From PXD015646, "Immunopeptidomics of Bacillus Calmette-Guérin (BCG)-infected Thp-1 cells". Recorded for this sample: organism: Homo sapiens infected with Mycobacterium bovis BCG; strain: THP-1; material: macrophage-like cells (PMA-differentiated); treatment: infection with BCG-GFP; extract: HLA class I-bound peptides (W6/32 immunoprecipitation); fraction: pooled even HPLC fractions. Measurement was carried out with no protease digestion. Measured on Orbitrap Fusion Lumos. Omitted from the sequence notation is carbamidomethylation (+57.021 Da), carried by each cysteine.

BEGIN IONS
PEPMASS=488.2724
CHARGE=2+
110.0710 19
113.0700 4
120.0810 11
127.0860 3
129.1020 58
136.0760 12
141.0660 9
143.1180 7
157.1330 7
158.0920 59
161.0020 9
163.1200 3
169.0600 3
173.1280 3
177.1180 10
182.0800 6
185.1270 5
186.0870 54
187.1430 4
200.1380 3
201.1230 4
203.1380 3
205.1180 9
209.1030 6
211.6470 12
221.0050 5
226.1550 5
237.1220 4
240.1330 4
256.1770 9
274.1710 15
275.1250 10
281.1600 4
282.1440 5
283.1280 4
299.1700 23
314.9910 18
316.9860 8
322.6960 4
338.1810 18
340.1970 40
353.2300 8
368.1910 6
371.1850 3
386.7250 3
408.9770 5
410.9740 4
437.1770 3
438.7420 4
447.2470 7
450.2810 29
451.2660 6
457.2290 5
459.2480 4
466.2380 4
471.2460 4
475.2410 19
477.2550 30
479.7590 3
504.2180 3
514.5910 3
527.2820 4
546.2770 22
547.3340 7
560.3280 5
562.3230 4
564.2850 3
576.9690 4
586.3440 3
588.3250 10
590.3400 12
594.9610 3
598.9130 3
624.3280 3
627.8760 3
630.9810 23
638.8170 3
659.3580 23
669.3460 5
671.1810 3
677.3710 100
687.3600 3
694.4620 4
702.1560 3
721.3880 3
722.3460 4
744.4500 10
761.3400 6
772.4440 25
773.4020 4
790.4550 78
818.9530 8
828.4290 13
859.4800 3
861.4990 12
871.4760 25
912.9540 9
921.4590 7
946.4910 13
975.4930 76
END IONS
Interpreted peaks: 203.1380 y2+, 340.1970 y3+, 477.2550 y4+, 590.3400 y5+, 677.3710 y6+, 790.4550 y7+, 861.4990 y8+, 186.0870 b2+, 299.1700 b3+, 773.4020 b7+, 185.1270 y2-H2O+, 459.2480 y4-H2O+, 659.3580 y6-H2O+, 772.4440 y7-H2O+, 386.7250 y7-H2O++, 169.0600 b2-NH3+, 281.1600 b3-H2O+, 282.1440 b3-NH3+, 368.1910 b4-H2O+, 158.0920 a2+, 479.7590 precursor-NH3++, 173.1280 int IS-CO, 201.1230 int IS, 209.1030 int HA, 275.1250 int HH, 338.1810 int SIH, 451.2660 int ISIH, 475.2410 int SIHH, 110.0710 Imm-H
Likeliest peptide: NAISIHHAL
Certainty: 0.99
Lower-ranked matches: -
PTMs: none; Intensity explained: 48%; Residues whose order the peaks leave open: A8-L9